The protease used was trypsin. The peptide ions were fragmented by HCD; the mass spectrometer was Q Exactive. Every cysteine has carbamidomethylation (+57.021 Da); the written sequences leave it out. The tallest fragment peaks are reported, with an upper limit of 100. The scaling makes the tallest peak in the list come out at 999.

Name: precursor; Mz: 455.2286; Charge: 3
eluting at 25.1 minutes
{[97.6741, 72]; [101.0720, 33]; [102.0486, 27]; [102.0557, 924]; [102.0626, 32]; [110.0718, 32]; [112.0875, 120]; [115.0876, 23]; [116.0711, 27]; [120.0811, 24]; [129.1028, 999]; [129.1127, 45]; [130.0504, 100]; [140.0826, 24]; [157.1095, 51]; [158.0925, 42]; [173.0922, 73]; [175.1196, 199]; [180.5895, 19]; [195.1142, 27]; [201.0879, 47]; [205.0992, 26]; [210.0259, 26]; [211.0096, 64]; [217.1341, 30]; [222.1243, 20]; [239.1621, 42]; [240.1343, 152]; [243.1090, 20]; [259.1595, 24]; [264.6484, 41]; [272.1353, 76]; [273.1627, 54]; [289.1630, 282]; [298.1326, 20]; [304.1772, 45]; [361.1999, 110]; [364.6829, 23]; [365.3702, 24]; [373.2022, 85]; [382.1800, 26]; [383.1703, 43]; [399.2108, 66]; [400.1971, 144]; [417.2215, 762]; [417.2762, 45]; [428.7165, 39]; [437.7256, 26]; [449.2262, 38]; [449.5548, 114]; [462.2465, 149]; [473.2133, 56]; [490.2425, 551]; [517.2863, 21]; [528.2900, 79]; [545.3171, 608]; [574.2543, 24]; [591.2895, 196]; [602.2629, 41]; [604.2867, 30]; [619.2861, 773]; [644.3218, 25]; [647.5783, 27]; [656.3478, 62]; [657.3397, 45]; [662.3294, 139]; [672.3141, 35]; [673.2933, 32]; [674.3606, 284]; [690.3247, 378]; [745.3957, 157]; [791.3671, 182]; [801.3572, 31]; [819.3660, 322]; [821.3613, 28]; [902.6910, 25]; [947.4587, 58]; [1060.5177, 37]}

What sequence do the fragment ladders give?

For the precursor at m/z 455.2286 in charge state 3+, the neutral mass is 1362.664 Da.

The y ladder begins at 19.018 (water plus a proton) and is read from the C-terminus:
y1 175.1196: +156.1018 = R
y2 289.1630: +114.0434 = N
y3 417.2215: +128.0585 = Q
y4 545.3171: +128.0956 = K
y5 674.3606: +129.0435 = E
y6 745.3957: +71.0351 = A
Remaining mass between the last y ion and MH+: 618.28 = an open gap

b series (read from the N-terminus; start 1.007, a proton):
b2 304.1772: +303.1699 = a gap that may be F + R (this step gives no order)
b3 361.1999: +57.0227 = G
b4 490.2425: +129.0426 = E
b5 619.2861: +129.0436 = E
b6 690.3247: +71.0386 = A
b7 819.3660: +129.0413 = E
b8 947.4587: +128.0927 = K
From the last b ion to the whole peptide (MH+, less water): 398.20 = an open gap

Reading, N- to C-terminus: [303.1699]GEEAEKQNR (unresolved stretches are given as masses).

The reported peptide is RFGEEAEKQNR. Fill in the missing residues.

RF accounts for the 303.1699 gap (calc. 303.170).
Its calculated mass is 1362.664 Da, and the precursor gives 1362.664.

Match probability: 0.99
Interpreted peaks:
immonium Q: 101.0720
immonium E: 102.0557
immonium R-NH3: 112.0875
immonium F: 120.0811
a1: 129.1127
y1-H2O: 157.1095
y1-NH3: 158.0925
int. EA-CO: 173.0922
y1: 175.1196
int. EA: 201.0879
int. FG: 205.0992
int. QN: 243.1090
y4-NH3^2+: 264.6484
y2-NH3: 272.1353
y4^2+: 273.1627
y2: 289.1630
b2: 304.1772
b3: 361.1999
y6^2+: 373.2022
y3-H2O: 399.2108
y3-NH3: 400.1971
y3: 417.2215
y7-H2O^2+: 428.7165
y7^2+: 437.7256
precursor-H2O^3+: 449.2262
precursor-NH3^3+: 449.5548
a4: 462.2465
b4-NH3: 473.2133
b4: 490.2425
y4-NH3: 528.2900
y4: 545.3171
a5: 591.2895
b5-NH3: 602.2629
y10^2+: 604.2867
b5: 619.2861
y5-H2O: 656.3478
y5-NH3: 657.3397
a6: 662.3294
b6-H2O: 672.3141
b6-NH3: 673.2933
y5: 674.3606
b6: 690.3247
y6: 745.3957
a7: 791.3671
b7-H2O: 801.3572
b7: 819.3660
b8: 947.4587